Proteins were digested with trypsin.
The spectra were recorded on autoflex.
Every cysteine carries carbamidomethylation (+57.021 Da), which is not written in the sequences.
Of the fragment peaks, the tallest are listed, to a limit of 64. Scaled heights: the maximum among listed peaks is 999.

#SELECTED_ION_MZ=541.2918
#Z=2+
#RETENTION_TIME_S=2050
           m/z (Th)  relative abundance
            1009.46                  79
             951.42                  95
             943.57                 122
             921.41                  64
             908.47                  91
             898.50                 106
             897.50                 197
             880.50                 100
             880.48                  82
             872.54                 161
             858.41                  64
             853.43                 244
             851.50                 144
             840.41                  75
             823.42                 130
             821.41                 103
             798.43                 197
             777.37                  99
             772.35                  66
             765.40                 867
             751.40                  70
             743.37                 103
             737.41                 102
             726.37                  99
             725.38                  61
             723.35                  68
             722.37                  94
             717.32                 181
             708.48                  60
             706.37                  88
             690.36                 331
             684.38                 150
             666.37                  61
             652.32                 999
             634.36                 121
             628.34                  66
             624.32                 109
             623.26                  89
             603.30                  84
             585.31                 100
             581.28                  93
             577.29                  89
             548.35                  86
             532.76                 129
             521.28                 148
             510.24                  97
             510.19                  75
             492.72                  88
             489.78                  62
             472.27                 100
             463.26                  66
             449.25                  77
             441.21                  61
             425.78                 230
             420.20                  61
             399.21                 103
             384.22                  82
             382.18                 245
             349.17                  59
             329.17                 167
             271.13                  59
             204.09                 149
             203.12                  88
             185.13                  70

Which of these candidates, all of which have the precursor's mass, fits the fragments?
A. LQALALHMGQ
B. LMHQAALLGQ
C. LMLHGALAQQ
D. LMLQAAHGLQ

B = LMHQAALLGQ.

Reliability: near certain, 99%
Interpreted peaks: 204.09: y2; 382.18: b3; 384.22: internal QAAL; 510.24: b4; 581.28: b5; 652.32: b6; 737.41: a7; 765.40: b7